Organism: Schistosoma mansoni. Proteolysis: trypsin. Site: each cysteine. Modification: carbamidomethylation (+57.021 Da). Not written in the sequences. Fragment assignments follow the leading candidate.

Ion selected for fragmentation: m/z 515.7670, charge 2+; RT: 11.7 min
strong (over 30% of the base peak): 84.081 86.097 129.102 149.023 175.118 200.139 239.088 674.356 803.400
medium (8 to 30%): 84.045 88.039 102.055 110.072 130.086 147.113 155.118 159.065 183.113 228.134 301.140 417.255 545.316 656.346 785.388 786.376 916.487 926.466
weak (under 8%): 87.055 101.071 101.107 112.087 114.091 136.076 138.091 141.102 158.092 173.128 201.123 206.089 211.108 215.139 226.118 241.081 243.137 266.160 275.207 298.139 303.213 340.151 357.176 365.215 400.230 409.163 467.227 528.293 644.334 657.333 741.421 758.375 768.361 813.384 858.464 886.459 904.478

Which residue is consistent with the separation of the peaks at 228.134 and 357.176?
Observed difference: 129.042. Matching residue: glutamate (E). Residue mass: 129.043.

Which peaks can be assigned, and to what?
y1 +R 175.118
y2 +K 303.213
y3 +N 417.255
y4 +Q 545.316
y5 +E 674.356
y6 +E 803.400
y7 +L 916.487
b2 +NL 228.134
b3 +E 357.176
y1-NH3 158.092
y3-NH3 400.230
y5-H2O 656.346
y5-NH3 657.333
y6-H2O 785.388
y6-NH3 786.376
b2-NH3 211.108
b3-NH3 340.151
a1 87.055
a2 200.139
imm(E-H2O) 84.045
imm(K-NH3) 84.081
imm(L/I) 86.097
imm(Q) 101.071
imm(K) 101.107
imm(E) 102.055
imm(R-NH3) 112.087

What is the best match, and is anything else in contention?
1. NLEEQNKR [firm, 99%]

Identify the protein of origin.
Paramyosin (A0A3Q0KIP4), residues 984 to 991 (not unique: other genes encoding it, 2).